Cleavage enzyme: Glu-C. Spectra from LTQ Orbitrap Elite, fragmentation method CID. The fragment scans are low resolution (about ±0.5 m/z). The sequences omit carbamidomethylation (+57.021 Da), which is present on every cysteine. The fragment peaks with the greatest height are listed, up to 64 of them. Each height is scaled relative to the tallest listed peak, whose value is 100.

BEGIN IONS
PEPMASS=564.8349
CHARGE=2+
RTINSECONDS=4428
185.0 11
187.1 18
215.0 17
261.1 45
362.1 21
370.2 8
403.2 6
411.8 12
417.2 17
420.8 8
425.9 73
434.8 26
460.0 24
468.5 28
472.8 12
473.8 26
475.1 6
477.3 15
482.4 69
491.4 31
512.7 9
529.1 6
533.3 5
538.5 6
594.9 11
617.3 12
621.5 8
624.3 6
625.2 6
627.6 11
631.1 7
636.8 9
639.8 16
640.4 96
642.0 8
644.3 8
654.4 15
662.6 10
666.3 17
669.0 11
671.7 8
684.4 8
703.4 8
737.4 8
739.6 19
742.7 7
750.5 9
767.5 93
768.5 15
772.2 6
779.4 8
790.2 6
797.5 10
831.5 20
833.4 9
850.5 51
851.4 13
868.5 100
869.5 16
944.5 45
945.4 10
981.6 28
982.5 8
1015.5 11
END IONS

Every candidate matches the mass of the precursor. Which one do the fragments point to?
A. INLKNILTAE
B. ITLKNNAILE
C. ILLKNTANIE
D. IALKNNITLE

D, peptide IALKNNITLE. Matched b and y ions: 3 for A, 8 for B, 7 for C and 16 for D.

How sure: 99%
Fragment annotation:
m/z 261.1: y2+
m/z 362.1: y3+
m/z 475.1: y4+
m/z 703.4: y6+
m/z 831.5: y7+
m/z 944.5: y8+
m/z 472.8: y8++
m/z 1015.5: y9+
m/z 185.0: b2+
m/z 654.4: b6+
m/z 767.5: b7+
m/z 868.5: b8+
m/z 981.6: b9+
m/z 491.4: b9++
m/z 750.5: b7-NH3+
m/z 850.5: b8-H2O+
m/z 768.5: b7+ isotope
m/z 869.5: b8+ isotope
m/z 945.4: y8+ isotope
m/z 982.5: b9+ isotope